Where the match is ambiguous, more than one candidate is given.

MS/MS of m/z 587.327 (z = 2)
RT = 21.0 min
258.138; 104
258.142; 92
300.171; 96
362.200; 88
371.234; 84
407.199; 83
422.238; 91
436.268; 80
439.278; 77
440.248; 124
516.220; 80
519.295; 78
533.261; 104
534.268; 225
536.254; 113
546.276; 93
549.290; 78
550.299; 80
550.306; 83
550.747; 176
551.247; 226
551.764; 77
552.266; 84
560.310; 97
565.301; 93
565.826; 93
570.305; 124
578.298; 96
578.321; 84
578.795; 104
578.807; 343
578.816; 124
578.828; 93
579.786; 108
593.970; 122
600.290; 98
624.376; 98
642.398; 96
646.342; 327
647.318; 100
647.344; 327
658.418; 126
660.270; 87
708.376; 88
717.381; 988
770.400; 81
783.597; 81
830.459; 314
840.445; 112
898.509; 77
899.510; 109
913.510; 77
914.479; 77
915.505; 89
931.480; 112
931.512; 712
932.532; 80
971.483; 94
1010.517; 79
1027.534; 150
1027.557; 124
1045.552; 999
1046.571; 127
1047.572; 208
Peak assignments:
m/z 533.261: y4
m/z 646.342: y5 +L
m/z 717.381: y6 +A
m/z 830.459: y7 +L
m/z 931.512: y8 +T
m/z 1045.552: y9 +N
m/z 898.509: b8
m/z 1027.534: b9 +E
m/z 258.142: y2-H2O
m/z 516.220: y4-NH3
m/z 913.510: y8-H2O
m/z 914.479: y8-NH3
m/z 440.248: b4-NH3
m/z 624.376: b6-NH3
m/z 1010.517: b9-NH3
m/z 578.321: parent-H2O++
m/z 578.816: parent-NH3++
ID: KNTLALQEEK (confidence 0.99)
Modifications: none; Intensity explained: 45%; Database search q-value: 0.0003; Measured neutral mass: 1172.639 Da

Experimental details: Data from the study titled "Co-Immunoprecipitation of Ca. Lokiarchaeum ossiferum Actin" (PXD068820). The sample material stems from Candidatus Lokiarchaeum ossiferum. Conditions of this sample: material: formaldehyde-crosslinked cell lysate; treatment: anti-Lokiactin antibody pull-down; extract: immunoprecipitation, on-bead digest. Proteolysis was carried out with trypsin. Measurements were performed with timsTOF HT as the instrument.